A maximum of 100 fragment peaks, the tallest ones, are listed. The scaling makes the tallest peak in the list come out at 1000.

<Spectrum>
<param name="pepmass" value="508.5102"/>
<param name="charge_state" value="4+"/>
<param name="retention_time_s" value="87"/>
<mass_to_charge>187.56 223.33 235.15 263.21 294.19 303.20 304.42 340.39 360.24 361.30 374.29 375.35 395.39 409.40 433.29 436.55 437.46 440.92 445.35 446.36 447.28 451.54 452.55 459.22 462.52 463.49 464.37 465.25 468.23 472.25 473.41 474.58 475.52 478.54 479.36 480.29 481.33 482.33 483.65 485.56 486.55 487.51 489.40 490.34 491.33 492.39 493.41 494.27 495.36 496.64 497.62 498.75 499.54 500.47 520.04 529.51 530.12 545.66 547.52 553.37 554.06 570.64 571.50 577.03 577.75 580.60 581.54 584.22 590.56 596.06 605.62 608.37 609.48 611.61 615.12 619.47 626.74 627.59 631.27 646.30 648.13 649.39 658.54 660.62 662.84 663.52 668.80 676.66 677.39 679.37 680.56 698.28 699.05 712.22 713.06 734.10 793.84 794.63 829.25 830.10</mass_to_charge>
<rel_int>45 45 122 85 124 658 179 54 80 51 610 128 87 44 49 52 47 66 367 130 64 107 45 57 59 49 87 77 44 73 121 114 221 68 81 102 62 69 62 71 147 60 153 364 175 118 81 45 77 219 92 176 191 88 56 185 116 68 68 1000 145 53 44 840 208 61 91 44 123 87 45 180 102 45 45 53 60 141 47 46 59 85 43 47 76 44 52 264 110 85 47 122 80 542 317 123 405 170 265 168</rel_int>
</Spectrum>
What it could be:
1. DFNEALVHQ[+0.9840]VVVAYAAGAR | 0.90
Modified residues: deamidation on Q9
Molecular formula: C91H139N25O28
Intensity explained: 34%
Residues whose order the peaks leave open: D1-F2, N3-H8, Q9-V10, G17-R19
Fragment assignments: {"a2": 235.15, "b2": 263.21, "y3": 303.20, "y4": 374.29, "y4 isotope": 375.35, "y5": 445.35, "y5 isotope": 446.36, "y11++": 553.37, "b10++": 577.75, "y6": 608.37, "b11++": 627.59, "y7": 679.37, "y7 isotope": 680.56, "b13++": 712.22, "b14++": 793.84}

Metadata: Protease for the digest: trypsin. Source instrument: LTQ Orbitrap Velos. Fragment masses are of low resolution, good to about 0.5 m/z.